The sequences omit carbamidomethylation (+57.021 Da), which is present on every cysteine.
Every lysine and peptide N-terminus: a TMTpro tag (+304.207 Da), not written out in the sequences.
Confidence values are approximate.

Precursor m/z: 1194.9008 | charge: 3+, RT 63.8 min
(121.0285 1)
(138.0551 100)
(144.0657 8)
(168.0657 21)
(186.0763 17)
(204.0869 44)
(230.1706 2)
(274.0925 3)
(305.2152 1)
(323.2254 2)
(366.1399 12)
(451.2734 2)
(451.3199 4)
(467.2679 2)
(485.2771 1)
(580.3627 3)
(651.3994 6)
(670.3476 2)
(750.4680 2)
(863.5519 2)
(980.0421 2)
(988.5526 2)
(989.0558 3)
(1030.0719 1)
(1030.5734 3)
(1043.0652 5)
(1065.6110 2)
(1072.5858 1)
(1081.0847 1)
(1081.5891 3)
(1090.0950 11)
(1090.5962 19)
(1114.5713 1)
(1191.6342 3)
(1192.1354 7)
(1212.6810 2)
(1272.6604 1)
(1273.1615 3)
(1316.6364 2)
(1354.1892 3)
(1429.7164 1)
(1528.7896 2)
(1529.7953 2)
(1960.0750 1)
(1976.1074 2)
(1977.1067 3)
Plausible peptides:
- NMTLFSDLVAEK, glycosylated (about 1607 Da of glycan, composition uncertain) [90%]
Neutral mass: 3581.681 Da
Peak annotations:
451.3199,y(1)
580.3627,y(2)
651.3994,y(3)
750.4680,y(4)
863.5519,y(5)
1065.6110,y(7)
1212.6810,y(8)
138.0551,HexNAc fragment oxonium
144.0657,HexNAc fragment oxonium
168.0657,HexNAc-2H2O oxonium
186.0763,HexNAc-H2O oxonium
204.0869,HexNAc oxonium
366.1399,HexHexNAc oxonium
988.5526,Y0 2+
1090.0950,Y1 2+
1191.6342,Y2 2+
1272.6604,Y3 2+
1976.1074,Y0
305.2152,cleaved tag
989.0558,Y0 2+ 13C
1090.5962,Y1 2+ 13C
1192.1354,Y2 2+ 13C
1273.1615,Y3 2+ 13C
1977.1067,Y0 13C

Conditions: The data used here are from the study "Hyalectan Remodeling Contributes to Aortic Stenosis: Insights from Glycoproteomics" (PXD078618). The sample was sourced from Homo sapiens. Glycoproteomic profiling of human aortic valve leaflets to study extracellular matrix and proteoglycan (hyalectan) remodeling in calcific aortic valve disease. Control valves from transplant donors were compared with noncalcified and calcified regions of diseased valves, multiplexed by TMTpro labelling with a pooled reference channel. Sample conditions: material: aortic valve leaflet; extract: guanidine HCl extract, glycopeptide enriched (HILIC-Z); multiplexed groups: control valve, noncalcified and calcified regions of diseased valve, pooled reference. Proteolysis: trypsin. Note that the data were acquired on Orbitrap Ascend with HCD fragmentation.